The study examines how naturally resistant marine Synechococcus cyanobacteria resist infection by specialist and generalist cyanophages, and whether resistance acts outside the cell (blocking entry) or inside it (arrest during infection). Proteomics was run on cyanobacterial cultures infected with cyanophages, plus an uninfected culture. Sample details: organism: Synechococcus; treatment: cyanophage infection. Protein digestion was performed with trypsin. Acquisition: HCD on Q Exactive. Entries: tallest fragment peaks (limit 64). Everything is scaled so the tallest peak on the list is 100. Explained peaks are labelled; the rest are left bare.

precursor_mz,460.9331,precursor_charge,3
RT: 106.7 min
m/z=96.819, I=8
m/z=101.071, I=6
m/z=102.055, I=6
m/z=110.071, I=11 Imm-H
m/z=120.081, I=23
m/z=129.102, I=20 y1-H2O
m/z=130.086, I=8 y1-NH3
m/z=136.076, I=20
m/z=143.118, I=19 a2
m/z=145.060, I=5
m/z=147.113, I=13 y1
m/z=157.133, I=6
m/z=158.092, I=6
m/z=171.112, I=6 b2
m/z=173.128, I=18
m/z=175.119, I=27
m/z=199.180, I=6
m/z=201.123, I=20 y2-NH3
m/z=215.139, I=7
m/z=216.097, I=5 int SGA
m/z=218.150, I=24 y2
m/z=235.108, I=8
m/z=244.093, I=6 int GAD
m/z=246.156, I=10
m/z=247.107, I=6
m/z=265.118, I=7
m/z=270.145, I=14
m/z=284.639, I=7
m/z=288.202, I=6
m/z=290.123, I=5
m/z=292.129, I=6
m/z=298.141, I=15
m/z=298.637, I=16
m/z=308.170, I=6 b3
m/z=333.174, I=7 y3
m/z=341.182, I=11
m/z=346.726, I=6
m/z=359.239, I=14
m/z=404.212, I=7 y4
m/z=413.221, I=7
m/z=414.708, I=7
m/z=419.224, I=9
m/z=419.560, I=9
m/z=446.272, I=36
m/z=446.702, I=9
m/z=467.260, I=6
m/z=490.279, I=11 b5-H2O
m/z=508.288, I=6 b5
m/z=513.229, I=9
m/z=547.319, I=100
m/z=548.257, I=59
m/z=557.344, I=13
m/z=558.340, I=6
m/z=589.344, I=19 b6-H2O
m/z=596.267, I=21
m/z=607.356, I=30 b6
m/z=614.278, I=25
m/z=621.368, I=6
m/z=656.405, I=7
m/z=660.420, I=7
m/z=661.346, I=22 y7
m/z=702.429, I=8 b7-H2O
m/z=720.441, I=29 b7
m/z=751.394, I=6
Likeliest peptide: LGHVTVLLSGADAK
ID confidence: 99%
Other possibilities: nothing close
Molecular formula: C61H105N17O19; Calculated mass: 1379.7773 Da; Precursor mass error: +0.1 ppm; Matched intensity: 31%; Backbone bonds with an ion: 9 of 13; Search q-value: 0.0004; Observed mass: 1379.777 Da